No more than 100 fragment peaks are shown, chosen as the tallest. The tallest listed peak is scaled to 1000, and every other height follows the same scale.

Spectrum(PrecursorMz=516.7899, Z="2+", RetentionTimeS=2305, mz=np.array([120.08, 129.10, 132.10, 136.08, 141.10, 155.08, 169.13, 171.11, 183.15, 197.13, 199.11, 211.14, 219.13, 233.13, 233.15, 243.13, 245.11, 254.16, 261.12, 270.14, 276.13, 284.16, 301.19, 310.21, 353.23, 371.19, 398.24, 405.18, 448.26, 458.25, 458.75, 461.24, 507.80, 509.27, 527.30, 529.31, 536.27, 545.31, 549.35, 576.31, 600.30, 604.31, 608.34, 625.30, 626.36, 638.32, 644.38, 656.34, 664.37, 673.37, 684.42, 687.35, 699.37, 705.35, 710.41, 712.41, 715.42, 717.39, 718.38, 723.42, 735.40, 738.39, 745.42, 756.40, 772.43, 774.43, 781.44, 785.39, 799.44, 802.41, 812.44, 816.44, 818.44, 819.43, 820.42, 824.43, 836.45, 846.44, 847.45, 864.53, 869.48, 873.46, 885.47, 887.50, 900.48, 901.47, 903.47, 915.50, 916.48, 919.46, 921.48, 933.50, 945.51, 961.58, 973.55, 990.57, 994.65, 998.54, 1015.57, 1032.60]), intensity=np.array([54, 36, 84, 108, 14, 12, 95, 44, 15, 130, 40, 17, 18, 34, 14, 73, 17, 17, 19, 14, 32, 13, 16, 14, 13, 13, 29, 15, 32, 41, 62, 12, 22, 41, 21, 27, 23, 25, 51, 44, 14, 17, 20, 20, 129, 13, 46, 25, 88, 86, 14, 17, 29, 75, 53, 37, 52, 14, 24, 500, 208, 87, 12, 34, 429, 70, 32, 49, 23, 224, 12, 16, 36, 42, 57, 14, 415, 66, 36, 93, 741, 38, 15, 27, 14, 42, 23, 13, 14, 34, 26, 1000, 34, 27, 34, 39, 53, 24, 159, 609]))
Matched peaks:
132.10 y(1)
169.13 a(2)
197.13 b(2)
243.13 y(2)-H2O
270.14 int PTA
301.19 int TAK
371.19 y(3)-H2O
398.24 int PTAK
405.18 int FQE
448.26 int TAKF
458.25 y(8)-H2O^2+
458.75 y(8)-NH3^2+
536.27 y(4)
545.31 int PTAKF
626.36 b(6)-H2O
644.38 b(6)
664.37 y(5)
673.37 int PTAKFQ
717.39 y(6)-H2O
718.38 y(6)-NH3
735.40 y(6)
772.43 b(7)
818.44 y(7)-H2O
819.43 y(7)-NH3
836.45 y(7)
901.47 b(8)
916.48 y(8)-NH3
933.50 y(8)
Rank 1: VPTAKFQEL
Confidence in the match: 99%
Elemental formula: C48H77N11O14
Monoisotopic mass: 1031.5651 Da
Mass error: +0.1 ppm
Backbone bonds with an ion: 8 of 8
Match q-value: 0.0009
Protein: COMM domain-containing protein 5 (COMMD5, Q9GZQ3)
Species: Homo sapiens
Stretches of unproven order: none

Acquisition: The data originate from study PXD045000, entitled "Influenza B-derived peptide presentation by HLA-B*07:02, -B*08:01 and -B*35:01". The analysed material came from Homo sapiens. The analysis was done without digesting the sample with a protease. The experiment used Q Exactive as its mass spectrometer.